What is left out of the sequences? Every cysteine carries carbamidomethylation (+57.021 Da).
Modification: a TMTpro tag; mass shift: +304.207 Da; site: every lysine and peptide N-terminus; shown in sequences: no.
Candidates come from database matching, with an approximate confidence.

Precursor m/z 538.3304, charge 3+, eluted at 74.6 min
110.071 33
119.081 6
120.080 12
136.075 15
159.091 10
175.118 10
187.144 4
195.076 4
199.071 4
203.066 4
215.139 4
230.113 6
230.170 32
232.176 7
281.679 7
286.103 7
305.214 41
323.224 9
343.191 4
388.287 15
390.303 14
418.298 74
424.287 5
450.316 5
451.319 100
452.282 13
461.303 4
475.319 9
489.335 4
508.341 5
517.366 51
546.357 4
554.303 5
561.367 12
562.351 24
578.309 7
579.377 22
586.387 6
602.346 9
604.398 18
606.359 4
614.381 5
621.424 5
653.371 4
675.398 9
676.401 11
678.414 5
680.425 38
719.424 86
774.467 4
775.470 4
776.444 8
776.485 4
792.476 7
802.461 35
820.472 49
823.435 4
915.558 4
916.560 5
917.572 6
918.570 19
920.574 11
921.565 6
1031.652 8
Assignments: 187.144 int. TI-CO; 203.066 int. SD; 215.139 int. TI; 230.113 int. TQ; 281.679 y2-NH3++; 305.214 cleaved tag; 390.303 a1; 418.298 b1; 451.319 y1; 517.366 b2; 561.367 y2-H2O; 562.351 y2-NH3; 579.377 y2; 586.387 b3-H2O; 604.398 b3; 680.425 y3; 719.424 b4; 776.485 y4-NH3; 792.476 a5; 802.461 b5-H2O; 820.472 b5
Interpretation: LVSDTITQK
Match confidence: very strong
Modified residues: only the fixed ones
Formula: C59[13C]14H127N13[15N]4O22
Theoretical neutral mass: 1611.9693 Da
Error: +0.1 ppm
Matched intensity: 63%
Bond coverage: 8 of 8
From protein: Dystonin (Dst, Q91ZU6)
Observed mass: 1611.969 Da
Order not fixed by the main ion series: none

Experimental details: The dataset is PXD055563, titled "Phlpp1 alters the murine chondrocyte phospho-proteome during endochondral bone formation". Derived from Mus musculus. Recorded for this sample: material: chondrocytes; extract: total protein (unenriched); fraction: 11. Proteins were subjected to digestion with trypsin. The spectra were recorded on Orbitrap Fusion Lumos.